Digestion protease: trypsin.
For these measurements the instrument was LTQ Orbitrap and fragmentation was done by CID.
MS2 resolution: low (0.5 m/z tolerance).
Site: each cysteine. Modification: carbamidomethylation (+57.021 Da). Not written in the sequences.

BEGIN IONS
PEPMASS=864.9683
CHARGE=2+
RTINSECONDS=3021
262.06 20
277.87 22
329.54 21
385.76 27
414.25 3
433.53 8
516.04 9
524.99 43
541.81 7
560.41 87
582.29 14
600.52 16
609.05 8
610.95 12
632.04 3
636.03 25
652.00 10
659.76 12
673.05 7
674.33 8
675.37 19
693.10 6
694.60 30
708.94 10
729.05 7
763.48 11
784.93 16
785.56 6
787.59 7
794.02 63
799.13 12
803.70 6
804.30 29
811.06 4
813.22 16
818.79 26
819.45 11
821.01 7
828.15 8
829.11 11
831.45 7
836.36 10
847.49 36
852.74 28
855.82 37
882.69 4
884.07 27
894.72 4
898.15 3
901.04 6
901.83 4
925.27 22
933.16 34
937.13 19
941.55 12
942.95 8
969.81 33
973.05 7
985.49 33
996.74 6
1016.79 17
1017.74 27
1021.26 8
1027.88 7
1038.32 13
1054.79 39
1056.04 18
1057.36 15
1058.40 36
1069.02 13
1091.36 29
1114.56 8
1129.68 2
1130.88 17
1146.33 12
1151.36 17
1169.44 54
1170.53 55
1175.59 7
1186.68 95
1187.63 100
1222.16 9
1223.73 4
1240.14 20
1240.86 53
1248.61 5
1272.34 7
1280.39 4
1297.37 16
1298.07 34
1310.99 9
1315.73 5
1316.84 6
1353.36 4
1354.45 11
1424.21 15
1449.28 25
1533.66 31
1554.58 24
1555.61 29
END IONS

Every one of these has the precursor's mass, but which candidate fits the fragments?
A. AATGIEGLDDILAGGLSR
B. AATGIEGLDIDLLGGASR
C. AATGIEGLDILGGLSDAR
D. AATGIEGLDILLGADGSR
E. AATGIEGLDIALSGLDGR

It is A, AATGIEGLDDILAGGLSR. The matched b and y ions number 20 for A, 17 for B, 14 for C, 15 for D and 12 for E.

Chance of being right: 99%
Assignments: 1186.68 y12 | 560.41 y6 | 794.02 y16++ | 1169.44 b12 | 1240.86 b13 | 855.82 precursor-H2O++ | 262.06 y2 | 1016.79 y10 | 600.52 b7 | 582.29 b7-H2O | 1315.73 y13 | 1223.73 b13-NH3 | 1129.68 y11